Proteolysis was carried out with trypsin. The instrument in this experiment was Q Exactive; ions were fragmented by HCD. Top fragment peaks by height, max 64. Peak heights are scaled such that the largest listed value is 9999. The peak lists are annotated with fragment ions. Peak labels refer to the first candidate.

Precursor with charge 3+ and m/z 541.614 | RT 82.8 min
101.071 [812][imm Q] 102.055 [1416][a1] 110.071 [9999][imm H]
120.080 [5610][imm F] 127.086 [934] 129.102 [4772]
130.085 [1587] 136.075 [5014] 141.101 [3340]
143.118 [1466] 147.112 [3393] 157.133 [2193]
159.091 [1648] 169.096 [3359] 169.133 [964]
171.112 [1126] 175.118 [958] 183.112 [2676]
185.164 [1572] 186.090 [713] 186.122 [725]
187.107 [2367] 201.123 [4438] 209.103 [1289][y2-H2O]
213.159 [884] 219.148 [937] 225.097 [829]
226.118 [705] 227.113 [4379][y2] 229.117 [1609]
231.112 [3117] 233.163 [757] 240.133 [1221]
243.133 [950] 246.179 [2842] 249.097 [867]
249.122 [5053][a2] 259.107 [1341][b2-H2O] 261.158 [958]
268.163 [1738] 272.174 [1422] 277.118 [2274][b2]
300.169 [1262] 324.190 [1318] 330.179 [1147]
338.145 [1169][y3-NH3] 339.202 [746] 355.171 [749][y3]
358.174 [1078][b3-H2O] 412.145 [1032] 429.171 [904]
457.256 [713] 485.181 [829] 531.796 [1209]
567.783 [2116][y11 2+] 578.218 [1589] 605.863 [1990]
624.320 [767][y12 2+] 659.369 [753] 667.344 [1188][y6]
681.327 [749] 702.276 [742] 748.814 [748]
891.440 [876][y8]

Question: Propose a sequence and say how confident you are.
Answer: EFVLGSVSHNVVQHA (99%)

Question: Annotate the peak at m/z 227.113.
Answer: The peak at m/z 227.113 comes from y2, that is, the last 2 residues (HA), charge 1+.